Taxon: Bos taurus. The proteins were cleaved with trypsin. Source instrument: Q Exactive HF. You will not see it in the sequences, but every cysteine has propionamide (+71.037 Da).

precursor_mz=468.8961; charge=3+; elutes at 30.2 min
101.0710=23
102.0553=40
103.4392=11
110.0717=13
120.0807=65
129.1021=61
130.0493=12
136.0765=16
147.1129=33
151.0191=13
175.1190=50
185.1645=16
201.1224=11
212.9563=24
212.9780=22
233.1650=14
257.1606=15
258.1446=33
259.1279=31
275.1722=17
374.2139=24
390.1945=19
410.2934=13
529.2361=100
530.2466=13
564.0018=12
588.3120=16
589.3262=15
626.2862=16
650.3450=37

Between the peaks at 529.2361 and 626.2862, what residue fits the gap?
Peak-to-peak difference 97.0501; matches proline (P), residue mass 97.0528.

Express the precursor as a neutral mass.
The value is 1403.666 Da, the product of (m/z − 1.00728) and 3.

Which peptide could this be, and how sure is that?
RAEGDPEFLDQK (almost certain, 99%)

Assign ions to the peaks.
ion	m/z
y1	147.1129
y2	275.1722
y3	390.1945
y5	650.3450
b5	529.2361
b6	626.2862
y1-H2O	129.1021
y2-H2O	257.1606
y2-NH3	258.1446
imm(Q)	101.0710
imm(E)	102.0553
imm(F)	120.0807

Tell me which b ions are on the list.
b5 and b6.

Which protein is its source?
Golgin B1 (GOLGB1, A0AAA9SMB5), residues 593 to 604.

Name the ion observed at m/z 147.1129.
Ion y1 is the peak at m/z 147.1129: the last residue (K), charge 1+.

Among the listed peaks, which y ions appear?
y1, y2, y3 and y5.